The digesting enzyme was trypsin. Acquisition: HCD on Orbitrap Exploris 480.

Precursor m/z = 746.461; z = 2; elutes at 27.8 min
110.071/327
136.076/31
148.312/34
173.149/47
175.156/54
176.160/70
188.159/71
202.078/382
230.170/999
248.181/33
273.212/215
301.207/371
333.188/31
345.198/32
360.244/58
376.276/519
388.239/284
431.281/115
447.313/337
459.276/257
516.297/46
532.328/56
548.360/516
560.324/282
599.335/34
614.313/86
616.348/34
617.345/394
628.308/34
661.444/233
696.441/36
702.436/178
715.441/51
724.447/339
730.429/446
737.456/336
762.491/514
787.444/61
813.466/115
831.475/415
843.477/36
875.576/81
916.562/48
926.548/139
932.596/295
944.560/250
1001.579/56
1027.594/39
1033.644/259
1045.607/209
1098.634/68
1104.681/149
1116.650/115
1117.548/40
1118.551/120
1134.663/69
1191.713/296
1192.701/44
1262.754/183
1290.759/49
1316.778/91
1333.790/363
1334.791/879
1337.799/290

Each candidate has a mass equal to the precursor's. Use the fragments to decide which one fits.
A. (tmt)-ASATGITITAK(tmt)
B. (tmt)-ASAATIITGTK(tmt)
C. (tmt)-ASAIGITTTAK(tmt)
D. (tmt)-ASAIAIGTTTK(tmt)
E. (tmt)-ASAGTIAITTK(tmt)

A.

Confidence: 99%
Annotated peaks: tag ion 230.170 | a1 273.212 | b1 301.207 | a2 360.244 | y1 376.276 | b2 388.239 | a3 431.281 | y2 447.313 | b3 459.276 | a4 532.328 | y3 548.360 | b4 560.324 | b5-H2O 599.335 | b5 617.345 | y4 661.444 | a6 702.436 | b6 730.429 | precursor-H2O 2+ 737.456 | y5 762.491 | b7-H2O 813.466 | b7 831.475 | y6 875.576 | a8 916.562 | b8-H2O 926.548 | y7 932.596 | b8 944.560 | b9-H2O 1027.594 | y8 1033.644 | b9 1045.607 | b10-H2O 1098.634 | y9 1104.681 | b10 1116.650 | y10 1191.713